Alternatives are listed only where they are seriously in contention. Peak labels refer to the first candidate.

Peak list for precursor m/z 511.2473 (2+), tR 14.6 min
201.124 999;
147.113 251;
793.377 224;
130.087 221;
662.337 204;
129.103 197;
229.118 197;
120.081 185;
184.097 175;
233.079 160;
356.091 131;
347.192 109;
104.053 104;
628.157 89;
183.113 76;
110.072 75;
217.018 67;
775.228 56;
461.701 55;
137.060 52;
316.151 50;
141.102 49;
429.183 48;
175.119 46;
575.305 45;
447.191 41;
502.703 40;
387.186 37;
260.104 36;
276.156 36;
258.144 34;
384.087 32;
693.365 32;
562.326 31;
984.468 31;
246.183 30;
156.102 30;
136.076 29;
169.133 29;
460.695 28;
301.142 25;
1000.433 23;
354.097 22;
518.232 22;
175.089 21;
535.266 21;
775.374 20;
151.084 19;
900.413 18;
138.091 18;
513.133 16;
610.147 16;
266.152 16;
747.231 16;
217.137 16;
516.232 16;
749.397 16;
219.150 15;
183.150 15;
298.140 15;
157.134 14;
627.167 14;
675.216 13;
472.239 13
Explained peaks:
imm. M 104.053
y1-H2O+ 129.103
y1-NH3+ 130.087
y1+ 147.113
a2+ 201.124
b2+ 229.118
y2-H2O+ 258.144
y2+ 276.156
int SK[+100.0160]-H2O 298.140
int SK[+100.0160] 316.151
y3+ 347.192
int SK[+100.0160]A 387.186
b4-H2O+ 429.183
b4+ 447.191
int SK[+100.0160]AE 516.232
int MSK[+100.0160]A 518.232
y4+ 575.305
y5+ 662.337
y6-H2O+ 775.374
y6+ 793.377
Leading candidate: DLMSK[+100.0160]AEK
Certainty: 0.99
Molecular formula: C42H72N10O17S | Mass error: +0.3 ppm | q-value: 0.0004 | Protein: Phosphoglycerate kinase 1 (Pgk1, P09411) | Organism: Mus musculus | Order not shown by the fragments: D1-L2

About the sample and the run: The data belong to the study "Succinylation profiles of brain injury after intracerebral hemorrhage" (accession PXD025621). Sample: Mus musculus. Proteolytic enzyme: trypsin. The instrument in this experiment was Q Exactive HF; ions were fragmented by HCD.